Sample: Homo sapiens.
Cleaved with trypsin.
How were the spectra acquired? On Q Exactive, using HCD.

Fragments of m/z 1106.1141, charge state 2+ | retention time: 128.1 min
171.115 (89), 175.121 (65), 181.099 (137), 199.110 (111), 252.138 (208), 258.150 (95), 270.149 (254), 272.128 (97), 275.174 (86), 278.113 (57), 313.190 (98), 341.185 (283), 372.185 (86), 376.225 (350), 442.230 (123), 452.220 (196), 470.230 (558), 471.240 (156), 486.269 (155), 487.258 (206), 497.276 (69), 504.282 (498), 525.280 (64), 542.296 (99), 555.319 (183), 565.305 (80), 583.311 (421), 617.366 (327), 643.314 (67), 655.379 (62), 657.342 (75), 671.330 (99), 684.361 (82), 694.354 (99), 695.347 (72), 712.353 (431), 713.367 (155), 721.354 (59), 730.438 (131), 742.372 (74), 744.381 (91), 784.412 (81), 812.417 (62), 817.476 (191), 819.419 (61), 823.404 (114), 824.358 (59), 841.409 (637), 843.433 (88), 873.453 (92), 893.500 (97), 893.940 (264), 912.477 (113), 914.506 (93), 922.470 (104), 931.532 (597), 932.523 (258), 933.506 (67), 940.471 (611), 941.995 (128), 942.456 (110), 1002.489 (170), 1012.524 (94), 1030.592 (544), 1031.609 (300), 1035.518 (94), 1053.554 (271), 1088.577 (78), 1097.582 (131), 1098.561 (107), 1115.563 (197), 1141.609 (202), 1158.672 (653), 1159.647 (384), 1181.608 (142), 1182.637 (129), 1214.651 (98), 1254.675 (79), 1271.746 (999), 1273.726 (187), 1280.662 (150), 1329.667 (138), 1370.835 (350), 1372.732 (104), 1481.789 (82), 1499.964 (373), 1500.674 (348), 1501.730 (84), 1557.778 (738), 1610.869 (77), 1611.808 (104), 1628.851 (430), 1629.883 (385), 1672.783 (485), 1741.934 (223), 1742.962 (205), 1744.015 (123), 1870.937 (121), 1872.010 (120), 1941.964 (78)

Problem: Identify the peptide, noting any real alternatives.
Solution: {"PTAAELEEVLQVNSLIQTQK": "firm, 99%"}

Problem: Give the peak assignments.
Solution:
  171.115 a2
  181.099 b2-H2O
  199.110 b2
  252.138 b3-H2O
  258.150 y2-NH3
  270.149 b3
  272.128 internal AAE
  275.174 y2
  313.190 a4
  341.185 b4
  376.225 y3
  442.230 a5
  452.220 b5-H2O
  470.230 b5
  486.269 y4-H2O
  487.258 y4-NH3
  504.282 y4
  555.319 a6
  565.305 b6-H2O
  583.311 b6
  617.366 y5
  684.361 a7
  694.354 b7-H2O
  712.353 b7
  730.438 y6
  817.476 y7
  823.404 b8-H2O
  841.409 b8
  912.477 a9
  914.506 y8-NH3
  922.470 b9-H2O
  931.532 y8
  940.471 b9
  1030.592 y9
  1035.518 b10-H2O
  1053.554 b10
  1097.582 p-NH3++
  1141.609 y10-NH3
  1158.672 y10
  1181.608 b11
  1271.746 y11
  1280.662 b12
  1370.835 y12
  1481.789 b14
  1610.869 y14-H2O

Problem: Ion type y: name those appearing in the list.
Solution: y2, y3, y4, y5, y6, y7, y8, y9, y10, y11 and y12.

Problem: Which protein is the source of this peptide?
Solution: Extended synaptotagmin-1 (ESYT1, Q9BSJ8), residues 772 to 791.

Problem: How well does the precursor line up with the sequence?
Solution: Since the calculated m/z is 1106.0970, the error works out to +15.5 ppm.

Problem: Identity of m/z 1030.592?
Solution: The ion y9 gives the peak at m/z 1030.592; it corresponds to the last 9 residues (VNSLIQTQK), charge 1+.